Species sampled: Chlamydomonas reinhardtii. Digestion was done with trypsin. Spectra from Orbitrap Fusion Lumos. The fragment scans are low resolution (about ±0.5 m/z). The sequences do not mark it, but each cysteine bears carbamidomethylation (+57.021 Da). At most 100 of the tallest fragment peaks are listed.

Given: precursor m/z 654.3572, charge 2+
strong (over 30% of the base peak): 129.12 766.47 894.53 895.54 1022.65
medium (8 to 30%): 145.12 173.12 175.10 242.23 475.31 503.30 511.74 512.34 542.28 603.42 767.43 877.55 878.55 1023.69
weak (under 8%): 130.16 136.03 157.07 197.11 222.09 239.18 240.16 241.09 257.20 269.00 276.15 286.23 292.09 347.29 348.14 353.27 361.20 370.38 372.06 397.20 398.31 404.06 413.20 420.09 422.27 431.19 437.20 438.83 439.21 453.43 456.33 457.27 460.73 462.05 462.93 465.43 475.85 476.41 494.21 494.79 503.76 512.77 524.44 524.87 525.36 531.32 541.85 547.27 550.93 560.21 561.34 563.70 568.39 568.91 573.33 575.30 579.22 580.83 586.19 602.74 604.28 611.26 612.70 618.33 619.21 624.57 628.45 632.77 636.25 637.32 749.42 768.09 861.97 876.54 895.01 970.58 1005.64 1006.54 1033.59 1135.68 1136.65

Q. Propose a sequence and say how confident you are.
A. TAIKQYQQATR
Conf.: very strong
Alternative assignments: none

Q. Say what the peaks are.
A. 136.03 (Imm-Y); 145.12 (a(2)); 173.12 (b(2)); 175.10 (y(1)); 276.15 (y(2)); 286.23 (b(3)); 347.29 (y(3)); 397.20 (b(4)-NH3); 457.27 (y(4)-H2O); 475.31 (y(4)); 511.74 (y(8)^2+); 524.44 (b(5)-H2O); 542.28 (b(5)); 603.42 (y(5)); 604.28 (y(5) 13C); 749.42 (y(6)-NH3); 766.47 (y(6)); 767.43 (y(6) 13C); 876.54 (y(7)-H2O); 877.55 (y(7)-NH3); 878.55 (y(7)-NH3 13C); 894.53 (y(7)); 1022.65 (y(8)); 1023.69 (y(8) 13C); 1135.68 (y(9)); 1136.65 (y(9) 13C)

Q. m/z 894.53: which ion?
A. You are looking at y(7) at m/z 894.53, which corresponds to the last 7 residues (QYQQATR), charge 1+.

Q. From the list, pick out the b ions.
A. b2, b3 and b5.

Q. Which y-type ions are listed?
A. y1, y2, y3, y4, y5, y6, y7, y8 and y9.

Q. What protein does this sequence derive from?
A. Geranylgeranyl diphosphate reductase, chloroplastic (CHLRE_01g050950v5, A8HNE8), residues 307 to 317.